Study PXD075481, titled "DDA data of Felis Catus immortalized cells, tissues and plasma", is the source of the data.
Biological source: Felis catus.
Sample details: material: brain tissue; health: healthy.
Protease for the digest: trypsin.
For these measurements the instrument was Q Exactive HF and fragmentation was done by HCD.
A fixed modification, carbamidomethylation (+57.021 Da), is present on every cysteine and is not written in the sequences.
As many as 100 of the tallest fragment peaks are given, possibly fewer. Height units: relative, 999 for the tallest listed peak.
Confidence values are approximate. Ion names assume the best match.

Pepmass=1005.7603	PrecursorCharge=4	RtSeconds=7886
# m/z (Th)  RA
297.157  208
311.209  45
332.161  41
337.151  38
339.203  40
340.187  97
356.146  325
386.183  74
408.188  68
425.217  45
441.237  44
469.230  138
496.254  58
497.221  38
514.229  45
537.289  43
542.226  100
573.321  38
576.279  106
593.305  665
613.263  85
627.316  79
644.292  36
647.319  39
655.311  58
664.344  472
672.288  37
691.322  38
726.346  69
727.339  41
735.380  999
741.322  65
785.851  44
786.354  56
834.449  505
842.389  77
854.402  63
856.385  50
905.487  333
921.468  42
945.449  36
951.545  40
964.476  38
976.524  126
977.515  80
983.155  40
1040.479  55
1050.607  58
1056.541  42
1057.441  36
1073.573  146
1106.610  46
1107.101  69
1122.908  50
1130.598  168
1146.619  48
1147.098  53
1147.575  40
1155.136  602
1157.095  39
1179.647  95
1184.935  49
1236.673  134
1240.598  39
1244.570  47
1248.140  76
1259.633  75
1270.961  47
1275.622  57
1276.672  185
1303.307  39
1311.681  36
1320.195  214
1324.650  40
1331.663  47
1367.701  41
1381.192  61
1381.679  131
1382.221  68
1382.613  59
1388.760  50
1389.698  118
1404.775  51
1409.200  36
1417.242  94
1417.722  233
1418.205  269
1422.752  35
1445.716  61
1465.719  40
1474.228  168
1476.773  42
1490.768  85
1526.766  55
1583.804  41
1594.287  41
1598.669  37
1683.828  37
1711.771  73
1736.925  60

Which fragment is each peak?
y3 +YSR = 425.217; y4 +A = 496.254; y5 +P = 593.305; y5(2+) = 297.157; y6 +A = 664.344; y7 +A = 735.380; y8 +V = 834.449; y9 +A = 905.487; y10 +A = 976.524; y11 +P = 1073.573; y11(2+) = 537.289; y12 +G = 1130.598; y13 +E = 1259.633; y18 = 1736.925; y22(2+) = 1106.610; y23(2+) +P = 1155.136; y25(2+) +GW = 1276.672; y26(2+) +S = 1320.195; y28(2+) +GH = 1417.242; y29(2+) +F = 1490.768; y30(2+) +W = 1583.804; b3 +LPE = 340.187; b4 +E = 469.230; b5 +W = 655.311; b6 +A = 726.346; b7 +Q = 854.402; b8 +W = 1040.479; b10 +FG = 1244.570; b11(2+) +H = 691.322; b14 +SGW = 1711.771; b14(2+) = 856.385; b23(2+) = 1331.663; b24(2+) +V = 1381.192; b25(2+) +E = 1445.716; b26(2+) +G = 1474.228; b26(3+) = 983.155; y3-NH3 = 408.188; y5-NH3 = 576.279; y6-NH3 = 647.319; y11-NH3 = 1056.541; y23-NH3(2+) = 1146.619; y26-NH3(2+) = 1311.681; b26-NH3(2+) = 1465.719; a4 = 441.237; a5 = 627.316; internal PAY = 332.161; internal PAAV = 339.203; internal PEE = 356.146; internal WAQ = 386.183; internal PEEW = 542.226; internal PEEWA = 613.263; internal PEEWAQ = 741.322

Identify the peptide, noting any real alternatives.
LPEEWAQWFGHSGWPGYVRPLPAVEGPAAVAAPAYSR
Assignment confidence: 0.99

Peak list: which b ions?
b3, b4, b5, b6, b7, b8, b10, b11, b14, b23, b24, b25 and b26.

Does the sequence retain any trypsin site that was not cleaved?
Missed sites: 0.

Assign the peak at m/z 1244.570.
The ion b10 accounts for m/z 1244.570: the first 10 residues (LPEEWAQWFG), charge 1+.

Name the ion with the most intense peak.
m/z 735.380: y7, the last 7 residues (AAPAYSR), charge 1+.